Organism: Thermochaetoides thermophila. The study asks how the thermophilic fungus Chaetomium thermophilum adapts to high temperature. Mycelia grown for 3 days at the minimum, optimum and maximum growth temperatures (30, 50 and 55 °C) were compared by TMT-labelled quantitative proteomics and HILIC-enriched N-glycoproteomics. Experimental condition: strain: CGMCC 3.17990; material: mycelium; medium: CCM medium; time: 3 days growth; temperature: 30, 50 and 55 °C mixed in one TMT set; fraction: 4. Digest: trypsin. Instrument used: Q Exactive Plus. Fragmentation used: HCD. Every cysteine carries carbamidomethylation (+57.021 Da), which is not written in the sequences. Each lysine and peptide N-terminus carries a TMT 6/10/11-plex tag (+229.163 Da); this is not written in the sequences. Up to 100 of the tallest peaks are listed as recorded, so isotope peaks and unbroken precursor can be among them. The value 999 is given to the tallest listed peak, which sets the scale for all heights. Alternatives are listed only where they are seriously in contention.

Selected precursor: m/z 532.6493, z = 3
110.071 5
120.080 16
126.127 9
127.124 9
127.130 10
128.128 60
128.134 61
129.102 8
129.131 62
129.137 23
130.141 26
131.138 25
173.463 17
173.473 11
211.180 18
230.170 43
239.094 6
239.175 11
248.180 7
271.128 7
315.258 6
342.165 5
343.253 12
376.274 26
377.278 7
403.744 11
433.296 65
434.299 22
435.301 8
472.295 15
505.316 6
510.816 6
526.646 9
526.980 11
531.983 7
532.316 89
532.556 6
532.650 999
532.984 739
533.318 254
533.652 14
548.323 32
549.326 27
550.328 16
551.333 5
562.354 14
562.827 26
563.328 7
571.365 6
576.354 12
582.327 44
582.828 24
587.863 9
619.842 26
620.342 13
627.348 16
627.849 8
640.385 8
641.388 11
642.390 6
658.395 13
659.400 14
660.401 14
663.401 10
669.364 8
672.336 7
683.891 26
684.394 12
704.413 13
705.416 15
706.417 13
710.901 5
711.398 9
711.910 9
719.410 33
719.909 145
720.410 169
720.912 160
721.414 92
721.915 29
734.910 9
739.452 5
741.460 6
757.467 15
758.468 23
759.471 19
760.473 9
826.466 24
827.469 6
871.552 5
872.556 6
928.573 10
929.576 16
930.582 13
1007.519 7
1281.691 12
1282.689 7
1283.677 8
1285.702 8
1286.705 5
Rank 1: IEVSVLGVDGK and a sodium ion in place of a proton (+21.982 Da), position not fixed by the fragments (90%)
From protein: Hydrolase-like protein (CTHT_0049390, G0SB94); Organism: Chaetomium thermophilum; Observed mass: 1594.926 Da
Ions assigned: [(126.127, "reporter"), (127.124, "reporter"), (127.130, "reporter"), (128.128, "reporter"), (128.134, "reporter"), (129.131, "reporter"), (129.137, "reporter"), (130.141, "reporter"), (131.138, "reporter"), (230.170, "intact tag"), (315.258, "a1"), (343.253, "b1"), (376.274, "y1"), (377.278, "y1 13C"), (433.296, "y2"), (434.299, "y2 13C"), (435.301, "y2 13C2"), (472.295, "b2"), (526.646, "prec-H2O^3"), (526.980, "prec-NH3^3"), (532.650, "prec^3"), (532.984, "prec^3 13C"), (533.318, "prec^3 13C2"), (533.652, "prec^3 13C3"), (562.827, "y9^2"), (563.328, "y9^2 13C"), (571.365, "b3"), (627.348, "y10^2"), (627.849, "y10^2 13C"), (640.385, "b4-H2O"), (658.395, "b4"), (669.364, "y4"), (739.452, "b5-H2O"), (757.467, "b5")]